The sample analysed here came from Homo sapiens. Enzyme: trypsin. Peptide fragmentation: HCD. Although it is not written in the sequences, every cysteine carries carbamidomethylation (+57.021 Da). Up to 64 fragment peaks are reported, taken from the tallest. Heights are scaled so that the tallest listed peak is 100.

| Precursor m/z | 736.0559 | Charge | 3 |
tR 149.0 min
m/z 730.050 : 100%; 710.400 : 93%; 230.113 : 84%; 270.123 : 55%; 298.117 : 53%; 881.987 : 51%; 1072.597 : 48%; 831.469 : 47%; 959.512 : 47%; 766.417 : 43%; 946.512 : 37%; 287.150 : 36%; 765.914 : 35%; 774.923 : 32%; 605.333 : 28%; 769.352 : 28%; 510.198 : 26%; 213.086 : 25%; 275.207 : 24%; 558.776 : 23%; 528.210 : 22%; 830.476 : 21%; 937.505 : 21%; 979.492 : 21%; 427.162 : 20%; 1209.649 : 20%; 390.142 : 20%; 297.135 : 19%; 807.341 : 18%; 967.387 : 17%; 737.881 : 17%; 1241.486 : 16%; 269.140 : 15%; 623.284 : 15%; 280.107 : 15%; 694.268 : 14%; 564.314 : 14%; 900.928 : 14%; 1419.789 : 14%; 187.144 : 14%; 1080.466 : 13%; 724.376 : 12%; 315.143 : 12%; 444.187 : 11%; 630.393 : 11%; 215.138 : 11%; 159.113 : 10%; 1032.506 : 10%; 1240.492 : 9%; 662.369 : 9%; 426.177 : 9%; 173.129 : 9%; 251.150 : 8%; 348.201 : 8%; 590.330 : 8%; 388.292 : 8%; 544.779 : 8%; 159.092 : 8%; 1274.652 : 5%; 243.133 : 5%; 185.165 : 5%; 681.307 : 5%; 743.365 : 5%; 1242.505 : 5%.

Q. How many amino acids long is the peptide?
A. The peptide has 18 residues.

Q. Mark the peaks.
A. 730.05 (p-H2O³⁺), 710.40 (y12²⁺), 298.12 (b2-NH3), 881.99 (y15²⁺), 1072.60 (y9), 831.47 (y14²⁺), 959.51 (y8), 766.42 (y13-NH3²⁺), 946.51 (y16²⁺), 287.15 (a2), 765.91 (y13-H2O²⁺), 774.92 (y13²⁺), 605.33 (y10²⁺), 769.35 (b6-H2O), 275.21 (y2), 558.78 (b9-H2O²⁺), 528.21 (b4-NH3), 830.48 (y7), 937.51 (y16-H2O²⁺), 979.49 (b8-H2O), 427.16 (b3-NH3), 1209.65 (y10), 297.14 (b2-H2O), 900.93 (b15-H2O²⁺), 1419.79 (y12), 187.14 (int TL-CO), 315.14 (b2), 444.19 (b3), 630.39 (y5), 215.14 (int TL), 426.18 (b3-H2O), 251.15 (int LH), 348.20 (int PLH), 590.33 (int PLHLE), 388.29 (y3), 159.09 (imm W), 243.13 (int LE)

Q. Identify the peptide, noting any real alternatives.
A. QWETLEPLHLEAENQIKK (99%)

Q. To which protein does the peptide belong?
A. Nesprin-2 (SYNE2, Q8WXH0), residues 2712 to 2729.

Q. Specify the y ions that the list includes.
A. y2, y3, y5, y7, y8, y9, y10, y12, y13, y14, y15 and y16.

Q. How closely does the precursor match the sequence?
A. Since the calculated m/z is 736.0549, the error works out to +1.3 ppm.